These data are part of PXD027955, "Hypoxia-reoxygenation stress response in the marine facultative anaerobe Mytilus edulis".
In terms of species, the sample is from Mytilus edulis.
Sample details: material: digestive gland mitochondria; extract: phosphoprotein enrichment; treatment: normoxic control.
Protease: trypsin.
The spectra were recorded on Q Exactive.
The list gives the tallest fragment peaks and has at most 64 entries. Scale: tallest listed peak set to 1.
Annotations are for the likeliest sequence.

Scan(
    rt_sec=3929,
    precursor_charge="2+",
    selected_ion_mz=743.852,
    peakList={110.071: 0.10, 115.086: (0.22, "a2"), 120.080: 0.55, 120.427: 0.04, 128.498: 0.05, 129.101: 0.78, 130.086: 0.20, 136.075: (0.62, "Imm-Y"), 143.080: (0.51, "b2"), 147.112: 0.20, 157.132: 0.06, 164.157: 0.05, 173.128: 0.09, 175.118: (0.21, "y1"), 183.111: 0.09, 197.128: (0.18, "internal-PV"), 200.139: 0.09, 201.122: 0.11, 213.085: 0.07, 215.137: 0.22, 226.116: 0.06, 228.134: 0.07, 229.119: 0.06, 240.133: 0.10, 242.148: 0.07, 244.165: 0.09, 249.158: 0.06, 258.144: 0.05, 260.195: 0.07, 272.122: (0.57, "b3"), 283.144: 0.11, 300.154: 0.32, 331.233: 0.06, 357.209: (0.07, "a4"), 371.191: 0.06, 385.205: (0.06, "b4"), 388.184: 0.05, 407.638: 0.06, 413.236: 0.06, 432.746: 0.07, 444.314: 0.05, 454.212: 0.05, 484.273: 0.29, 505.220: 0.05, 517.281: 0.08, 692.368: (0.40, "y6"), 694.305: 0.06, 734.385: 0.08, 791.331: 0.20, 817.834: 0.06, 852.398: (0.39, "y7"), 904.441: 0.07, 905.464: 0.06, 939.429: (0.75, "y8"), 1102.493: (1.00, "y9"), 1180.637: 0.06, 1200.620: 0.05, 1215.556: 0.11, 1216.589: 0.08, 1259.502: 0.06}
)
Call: AAEIYSC(cam)PVYASR
Match confidence: 0.99
Could also be: none
Modified residues: carbamidomethylation on C7
Chemical formula: C65H99N17O21S
Intensity explained: 47%
Bond coverage: 7 of 12
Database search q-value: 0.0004
Protein's organism: Mytilus edulis